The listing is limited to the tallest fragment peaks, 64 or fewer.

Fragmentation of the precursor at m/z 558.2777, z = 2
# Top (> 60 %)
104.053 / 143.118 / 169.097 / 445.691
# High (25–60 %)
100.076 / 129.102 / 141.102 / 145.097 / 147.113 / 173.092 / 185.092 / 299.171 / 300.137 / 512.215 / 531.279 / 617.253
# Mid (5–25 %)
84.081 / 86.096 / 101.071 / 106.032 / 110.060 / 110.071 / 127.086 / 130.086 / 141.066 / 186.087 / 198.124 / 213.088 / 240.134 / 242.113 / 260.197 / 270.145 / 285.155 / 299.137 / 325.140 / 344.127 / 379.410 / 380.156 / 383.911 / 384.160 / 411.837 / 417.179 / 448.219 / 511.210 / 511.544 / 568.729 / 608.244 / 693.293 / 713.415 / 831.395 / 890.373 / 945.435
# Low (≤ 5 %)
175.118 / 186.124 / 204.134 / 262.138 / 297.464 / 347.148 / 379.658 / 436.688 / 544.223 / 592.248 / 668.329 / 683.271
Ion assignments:
| m/z | ion |
|---|---|
| 147.113 | y1 +K |
| 531.279 | y5 |
| 668.329 | y6 +H |
| 831.395 | y7 +Y |
| 945.435 | y8 +N |
| 285.155 | b2 +(cam)-LN |
| 448.219 | b3 +Y |
| 129.102 | y1-H2O |
| 130.086 | y1-NH3 |
| 143.118 | a1 |
| 84.081 | immonium K-NH3 |
| 86.096 | immonium L/I |
| 110.071 | immonium H |
Suggested sequence: (cam)-LNYHPASEK
Probability: 75%

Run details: The sample: organism: Helicobacter pylori. The protease here was trypsin.